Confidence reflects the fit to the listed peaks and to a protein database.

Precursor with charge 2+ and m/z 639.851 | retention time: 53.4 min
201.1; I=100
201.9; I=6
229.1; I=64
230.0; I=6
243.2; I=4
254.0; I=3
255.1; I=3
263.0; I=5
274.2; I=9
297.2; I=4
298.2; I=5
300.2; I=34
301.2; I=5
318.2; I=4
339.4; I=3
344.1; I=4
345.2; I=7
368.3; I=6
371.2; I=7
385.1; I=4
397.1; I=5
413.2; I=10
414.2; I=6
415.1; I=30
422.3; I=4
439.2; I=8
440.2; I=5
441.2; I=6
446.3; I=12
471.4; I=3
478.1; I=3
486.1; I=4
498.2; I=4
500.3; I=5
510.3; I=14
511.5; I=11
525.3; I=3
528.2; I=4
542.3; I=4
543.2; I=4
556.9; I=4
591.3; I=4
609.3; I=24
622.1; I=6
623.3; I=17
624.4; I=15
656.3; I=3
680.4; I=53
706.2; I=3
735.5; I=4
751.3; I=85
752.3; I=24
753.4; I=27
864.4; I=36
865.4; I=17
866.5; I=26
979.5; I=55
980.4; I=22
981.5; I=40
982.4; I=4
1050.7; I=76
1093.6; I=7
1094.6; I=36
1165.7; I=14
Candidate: no peptide assigned

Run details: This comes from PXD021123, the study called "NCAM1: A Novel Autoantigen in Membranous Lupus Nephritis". The sample material stems from Homo sapiens. Proteolysis: trypsin. Spectra were acquired by HCD fragmentation; the instrument was Orbitrap Fusion Lumos. Low-resolution MS/MS; allow 0.5 m/z on fragment masses.